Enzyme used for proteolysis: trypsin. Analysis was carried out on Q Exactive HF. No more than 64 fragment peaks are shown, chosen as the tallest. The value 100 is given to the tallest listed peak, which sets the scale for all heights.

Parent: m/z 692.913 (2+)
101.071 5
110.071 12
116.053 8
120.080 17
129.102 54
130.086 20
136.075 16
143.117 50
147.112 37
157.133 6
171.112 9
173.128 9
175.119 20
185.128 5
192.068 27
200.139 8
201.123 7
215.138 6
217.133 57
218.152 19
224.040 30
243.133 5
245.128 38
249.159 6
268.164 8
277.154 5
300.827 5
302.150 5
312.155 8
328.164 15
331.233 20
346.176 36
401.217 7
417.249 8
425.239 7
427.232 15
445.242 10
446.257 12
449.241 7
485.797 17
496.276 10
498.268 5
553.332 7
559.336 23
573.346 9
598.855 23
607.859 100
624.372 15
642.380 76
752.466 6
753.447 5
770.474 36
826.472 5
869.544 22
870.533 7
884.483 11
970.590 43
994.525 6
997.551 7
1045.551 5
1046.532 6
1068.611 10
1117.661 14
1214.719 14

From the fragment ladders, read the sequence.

For precursor m/z 692.913 and charge 2+: neutral mass 1383.811 Da.

The y ladder begins at 19.018 (water plus a proton) and is read from the C-terminus:
y1 147.112: +128.094 = K
y2 218.152: +71.040 = A
y3 331.233: +113.081 = L/I
y4 446.257: +115.024 = D
y6 642.380: +196.123 = a gap (could be P + V, in either order)
y7 770.474: +128.094 = K
y8 869.544: +99.070 = V
y9 970.590: +101.046 = T
y10 1117.661: +147.071 = F
y11 1214.719: +97.058 = P
Taking the last y ion from MH+ leaves 170.10 = a gap (could be A + V, or G + L/I, in either order)

b ions read from the N-terminal end; the starting point is a proton (1.007):
b2 171.112: +170.105 = a gap (could be A + V, or G + L/I, in either order)
b3 268.164: +97.052 = P

That gives [170.105 Da]PFTVK[196.123 Da]DLAK; these steps do not settle the rest. Leu and Ile weigh the same, so both are written L.

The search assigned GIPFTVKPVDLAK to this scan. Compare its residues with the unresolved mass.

170.105 Da is GI, whose residues add up to 170.106.
196.123 Da is PV, whose residues add up to 196.121.
Whole peptide: calculated 1383.813 Da, measured 1383.811.

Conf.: 99%
Peak identities: immonium F = 120.080, y1-H2O = 129.102, y1-NH3 = 130.086, a2 = 143.117, y1 = 147.112, internal-LA-CO = 157.133, b2 = 171.112, internal-LA = 185.128, y2-H2O = 200.139, y2-NH3 = 201.123, internal-PF-CO = 217.133, y2 = 218.152, internal-PF = 245.128, b3 = 268.164, internal-PVD = 312.155, internal-PFT-H2O = 328.164, y3 = 331.233, internal-PFT = 346.176, internal-PVDL = 425.239, internal-PFTV = 445.242, y4 = 446.257, y9(2+) = 485.797, internal-PVDLA = 496.276, b5-H2O = 498.268, y10(2+) = 559.336, y11-H2O(2+) = 598.855, y11(2+) = 607.859, y6-H2O = 624.372, y6 = 642.380, y7-H2O = 752.466, y7-NH3 = 753.447, y7 = 770.474, y8 = 869.544, y9 = 970.590, y10 = 1117.661, y11 = 1214.719